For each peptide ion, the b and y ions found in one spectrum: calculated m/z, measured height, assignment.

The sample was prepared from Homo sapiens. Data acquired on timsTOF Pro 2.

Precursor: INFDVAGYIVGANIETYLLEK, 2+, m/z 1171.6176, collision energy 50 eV
490.230;0.52 "b4"
502.324;0.56 "y4"
589.298;0.56 "b5"
660.335;0.23 "b6"
665.387;0.88 "y5"
717.357;0.75 "b7"
766.435;0.12 "y6"
880.420;1.00 "b8"
895.477;0.69 "y7"
993.504;0.40 "b9"
1092.572;0.43 "b10"
1122.604;0.41 "y9"
1149.594;0.28 "b11"
1193.641;0.29 "y10"
1220.631;0.13 "b12"
1250.663;0.63 "y11"
1334.674;0.39 "b13"
1349.731;0.50 "y12"

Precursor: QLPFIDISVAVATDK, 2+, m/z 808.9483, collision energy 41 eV
339.203;0.99 "b3"
434.225;0.45 "y4"
533.293;1.00 "y5"
604.330;0.54 "y6"
790.430;0.69 "y8"
903.515;0.57 "y9"
1018.542;0.93 "y10"
1131.626;0.32 "y11"
1375.747;0.54 "y13"

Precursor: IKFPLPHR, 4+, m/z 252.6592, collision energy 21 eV
312.178;0.57 "y2"
389.255;0.51 "b3"
409.231;0.76 "y3"
522.315;1.00 "y4"
619.367;0.39 "y5"